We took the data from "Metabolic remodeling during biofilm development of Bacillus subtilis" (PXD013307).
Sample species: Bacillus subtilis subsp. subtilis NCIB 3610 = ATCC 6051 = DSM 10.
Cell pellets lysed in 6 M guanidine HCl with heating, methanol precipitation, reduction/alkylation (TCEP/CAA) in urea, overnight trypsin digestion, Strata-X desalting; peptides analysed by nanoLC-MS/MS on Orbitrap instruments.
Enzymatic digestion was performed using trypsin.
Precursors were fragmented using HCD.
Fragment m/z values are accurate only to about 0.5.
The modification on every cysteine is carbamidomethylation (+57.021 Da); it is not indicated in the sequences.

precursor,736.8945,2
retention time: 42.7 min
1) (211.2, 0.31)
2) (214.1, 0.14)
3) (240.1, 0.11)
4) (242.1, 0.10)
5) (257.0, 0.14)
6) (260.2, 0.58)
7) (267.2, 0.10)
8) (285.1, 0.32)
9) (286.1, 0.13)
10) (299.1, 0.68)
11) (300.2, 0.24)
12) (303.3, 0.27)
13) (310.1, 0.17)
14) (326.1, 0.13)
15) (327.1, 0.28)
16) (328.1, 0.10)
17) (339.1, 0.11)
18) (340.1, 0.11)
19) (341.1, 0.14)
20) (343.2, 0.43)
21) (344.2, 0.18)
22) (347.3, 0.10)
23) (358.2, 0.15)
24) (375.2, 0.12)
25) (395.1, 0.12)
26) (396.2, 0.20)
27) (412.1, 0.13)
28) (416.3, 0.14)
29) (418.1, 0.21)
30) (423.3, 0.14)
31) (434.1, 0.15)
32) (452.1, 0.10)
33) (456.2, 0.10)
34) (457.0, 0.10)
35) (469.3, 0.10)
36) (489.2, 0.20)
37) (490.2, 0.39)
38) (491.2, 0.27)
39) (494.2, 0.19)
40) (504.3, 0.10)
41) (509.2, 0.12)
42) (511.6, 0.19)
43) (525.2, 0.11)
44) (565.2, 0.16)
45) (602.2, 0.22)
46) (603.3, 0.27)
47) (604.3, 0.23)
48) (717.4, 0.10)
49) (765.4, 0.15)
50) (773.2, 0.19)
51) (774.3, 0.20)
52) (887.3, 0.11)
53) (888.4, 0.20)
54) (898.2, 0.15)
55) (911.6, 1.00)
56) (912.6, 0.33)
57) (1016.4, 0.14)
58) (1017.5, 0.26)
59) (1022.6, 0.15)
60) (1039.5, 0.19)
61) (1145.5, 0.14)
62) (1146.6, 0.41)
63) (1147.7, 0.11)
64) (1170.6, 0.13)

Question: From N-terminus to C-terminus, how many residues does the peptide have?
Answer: It has 15 residues.

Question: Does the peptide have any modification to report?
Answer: No, none to report.

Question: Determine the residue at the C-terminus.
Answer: K, lysine.

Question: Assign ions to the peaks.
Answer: 347.3: y3; 418.1: y4; 489.2: y5; 602.2: y6; 911.6: y9; 456.2: y9++; 1039.5: y10; 1170.6: y11; 434.1: b5; 214.1: b3-H2O; 285.1: b4-H2O; 912.6: y9 13C

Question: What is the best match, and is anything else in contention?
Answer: GSSAMQPLVLAAAEK
Reliability: high
Alternatives: nothing close

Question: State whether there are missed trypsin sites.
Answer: Zero.

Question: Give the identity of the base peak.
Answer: mz=911.6; ion=y9; description=the last 9 residues (PLVLAAAEK), charge 1+

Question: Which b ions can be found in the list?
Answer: b5.

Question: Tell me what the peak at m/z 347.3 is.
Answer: The ion y3 gives the peak at m/z 347.3; it corresponds to the last 3 residues (AEK), charge 1+.